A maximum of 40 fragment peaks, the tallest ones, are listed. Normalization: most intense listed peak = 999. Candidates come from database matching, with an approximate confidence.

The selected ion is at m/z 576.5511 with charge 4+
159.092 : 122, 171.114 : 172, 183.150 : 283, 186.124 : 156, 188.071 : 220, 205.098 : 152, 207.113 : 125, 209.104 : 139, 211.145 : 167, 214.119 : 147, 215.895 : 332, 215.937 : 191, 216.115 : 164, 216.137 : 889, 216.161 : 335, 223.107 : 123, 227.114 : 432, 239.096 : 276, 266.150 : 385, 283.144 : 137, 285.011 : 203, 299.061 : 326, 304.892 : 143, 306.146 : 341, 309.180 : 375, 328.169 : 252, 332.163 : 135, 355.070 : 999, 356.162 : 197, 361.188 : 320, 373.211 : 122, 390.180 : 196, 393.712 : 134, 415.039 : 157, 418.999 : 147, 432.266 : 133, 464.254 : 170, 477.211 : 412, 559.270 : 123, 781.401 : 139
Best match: AAYPGHAIVKTSFSSPIVSYAH (90%)
Formula: C107H159N27O30; Monoisotopic mass: 2302.1746 Da; Matched intensity: 18%; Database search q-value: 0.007
Interpreted peaks: 227.114 y2 | 390.180 y3 | 477.211 y4 | 393.712 y7++ | 306.146 b3 | 781.401 b8 | 209.104 y2-H2O

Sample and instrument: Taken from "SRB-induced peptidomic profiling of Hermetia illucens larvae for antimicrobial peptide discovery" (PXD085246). Organism(s): Hermetia illucens. Experimental condition: material: whole larvae; time: fifth-instar larvae, 24 h after challenge; treatment: untreated control; extract: 8 M urea lysate, ultrafiltration filtrate (peptides). Prep note: protease digestion skipped. For these measurements the instrument was Q Exactive HF-X and fragmentation was done by HCD.